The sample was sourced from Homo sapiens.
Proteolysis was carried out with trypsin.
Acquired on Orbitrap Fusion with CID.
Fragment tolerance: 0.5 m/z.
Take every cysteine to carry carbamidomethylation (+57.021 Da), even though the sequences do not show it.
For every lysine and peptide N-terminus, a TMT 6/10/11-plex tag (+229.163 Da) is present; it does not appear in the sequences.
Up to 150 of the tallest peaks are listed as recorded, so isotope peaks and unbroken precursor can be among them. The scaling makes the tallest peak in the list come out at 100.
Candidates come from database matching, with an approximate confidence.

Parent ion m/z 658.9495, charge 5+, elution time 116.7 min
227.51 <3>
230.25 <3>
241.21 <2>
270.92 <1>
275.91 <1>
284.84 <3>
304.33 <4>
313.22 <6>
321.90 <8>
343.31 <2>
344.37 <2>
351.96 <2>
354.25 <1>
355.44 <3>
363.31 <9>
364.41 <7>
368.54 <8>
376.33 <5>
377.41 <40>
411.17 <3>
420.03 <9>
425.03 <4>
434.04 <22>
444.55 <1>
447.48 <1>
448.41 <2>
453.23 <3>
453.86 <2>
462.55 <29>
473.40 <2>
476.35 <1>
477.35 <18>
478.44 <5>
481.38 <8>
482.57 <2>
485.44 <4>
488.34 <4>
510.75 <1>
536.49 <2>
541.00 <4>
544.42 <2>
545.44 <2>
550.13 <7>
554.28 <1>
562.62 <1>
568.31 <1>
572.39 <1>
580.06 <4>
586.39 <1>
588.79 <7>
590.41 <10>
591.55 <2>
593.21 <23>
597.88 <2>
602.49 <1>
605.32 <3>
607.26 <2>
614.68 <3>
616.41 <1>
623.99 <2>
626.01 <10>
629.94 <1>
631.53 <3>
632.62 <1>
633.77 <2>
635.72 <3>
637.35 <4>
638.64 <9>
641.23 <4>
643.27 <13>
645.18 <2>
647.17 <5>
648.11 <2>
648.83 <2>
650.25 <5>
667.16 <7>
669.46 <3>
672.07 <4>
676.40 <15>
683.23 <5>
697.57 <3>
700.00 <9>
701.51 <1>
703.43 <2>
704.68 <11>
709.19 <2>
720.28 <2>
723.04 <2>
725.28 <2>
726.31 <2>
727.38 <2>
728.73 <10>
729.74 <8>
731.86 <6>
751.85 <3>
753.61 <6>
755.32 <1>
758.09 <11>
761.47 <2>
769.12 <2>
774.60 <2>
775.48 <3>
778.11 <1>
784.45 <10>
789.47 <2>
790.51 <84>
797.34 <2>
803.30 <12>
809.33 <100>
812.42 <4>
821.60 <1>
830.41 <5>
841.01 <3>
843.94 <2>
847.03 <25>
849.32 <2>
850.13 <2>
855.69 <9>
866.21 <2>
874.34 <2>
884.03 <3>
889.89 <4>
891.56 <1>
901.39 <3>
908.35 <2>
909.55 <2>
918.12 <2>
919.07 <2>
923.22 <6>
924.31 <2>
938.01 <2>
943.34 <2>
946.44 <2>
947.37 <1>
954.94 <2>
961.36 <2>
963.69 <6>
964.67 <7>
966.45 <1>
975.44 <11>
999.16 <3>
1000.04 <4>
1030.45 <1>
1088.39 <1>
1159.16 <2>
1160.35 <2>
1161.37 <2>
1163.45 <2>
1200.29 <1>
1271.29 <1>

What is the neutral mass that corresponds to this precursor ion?
A neutral mass of 3289.711 Da follows from (m/z − 1.00728) × 5.

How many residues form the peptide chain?
27 amino acid residues.

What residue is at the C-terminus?
That is lysine (K).

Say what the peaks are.
376.33 -> y1, 477.35 -> y2, 590.41 -> y3, 643.27 -> y14(3+), 700.00 -> y16(3+), 728.73 -> y17(3+), 758.09 -> y18(3+), 790.51 -> y19(3+), 809.33 -> y20(3+), 847.03 -> y21(3+), 481.38 -> b3, 377.41 -> b6(2+), 434.04 -> b7(2+), 462.55 -> b8(2+), 975.44 -> b18(2+), 855.69 -> b23(3+), 784.45 -> y19-H2O(3+) or y19-NH3(3+), 478.44 -> y2 isotope, 482.57 -> b3 isotope, 591.55 -> y3 isotope

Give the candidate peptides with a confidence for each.
GGHSGQLGPSSVAPSFRPEDELEHLTK (confident)

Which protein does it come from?
Lipoma-preferred partner (LPP, Q93052), residues 372 to 398.

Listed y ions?
y1, y2, y3, y14, y16, y17, y18, y19, y20 and y21.

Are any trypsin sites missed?
No missed cleavages.

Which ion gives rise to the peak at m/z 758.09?
m/z 758.09 represents y18(3+), namely the last 18 residues (SSVAPSFRPEDELEHLTK), charge 3+.